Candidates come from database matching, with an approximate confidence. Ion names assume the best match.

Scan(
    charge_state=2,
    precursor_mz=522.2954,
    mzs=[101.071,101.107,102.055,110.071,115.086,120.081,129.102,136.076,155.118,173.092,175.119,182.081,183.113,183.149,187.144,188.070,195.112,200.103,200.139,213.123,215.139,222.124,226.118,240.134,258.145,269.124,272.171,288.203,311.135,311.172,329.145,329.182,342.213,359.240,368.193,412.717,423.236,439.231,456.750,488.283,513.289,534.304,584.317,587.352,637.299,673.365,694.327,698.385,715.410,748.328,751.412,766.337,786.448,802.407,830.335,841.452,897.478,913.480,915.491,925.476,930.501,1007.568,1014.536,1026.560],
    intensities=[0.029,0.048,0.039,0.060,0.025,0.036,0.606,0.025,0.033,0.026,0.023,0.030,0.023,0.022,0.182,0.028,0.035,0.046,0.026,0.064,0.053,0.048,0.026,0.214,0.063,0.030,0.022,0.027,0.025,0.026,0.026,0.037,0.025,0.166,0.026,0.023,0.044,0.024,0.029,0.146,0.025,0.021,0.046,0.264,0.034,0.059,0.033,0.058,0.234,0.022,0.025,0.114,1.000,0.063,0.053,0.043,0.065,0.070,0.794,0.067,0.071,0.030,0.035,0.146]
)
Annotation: 359.240: y(3), 488.283: y(4), 587.352: y(5), 715.410: y(6), 786.448: y(7), 915.491: y(8), 258.145: b(2), 329.182: b(3), 841.452: b(7), 456.750: b(8)(2+), 342.213: y(3)-NH3, 698.385: y(6)-NH3, 897.478: y(8)-H2O, 240.134: b(2)-H2O, 311.172: b(3)-H2O, 439.231: b(4)-H2O, 412.717: b(7)-NH3(2+), 101.107: a(1), 513.289: precursor-H2O(2+), 200.103: internal-AQ, 311.135: internal-EAQ-H2O, 329.145: internal-EAQ, 101.071: Imm-Q, 102.055: Imm-E
Possible peptides:
1. KEAQVERAL, 0.99
Calculated mass: 1042.5771 Da | Precursor error: -0.8 ppm | Intensity explained: 59% | Bonds covered: 8 of 8 | Measured neutral mass: 1042.576 Da | Residues whose order the peaks leave open: none

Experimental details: The origin of the sample is Caenorhabditis elegans. Conditions of this sample: strain: syp-4::ha(ie29); gfp::cosa-1(meIs8); genotype: HA-tagged SYP-4, GFP-tagged COSA-1; material: meiotic nuclei from germline; time: young adult (48 hours after L1); medium: peptone-enriched nematode growth medium with E. coli OP50; treatment: bait: anti-HA antibody (SYP-4::HA); extract: anti-HA immunoprecipitation, in-gel digestion. Protein digestion was performed with chymotrypsin.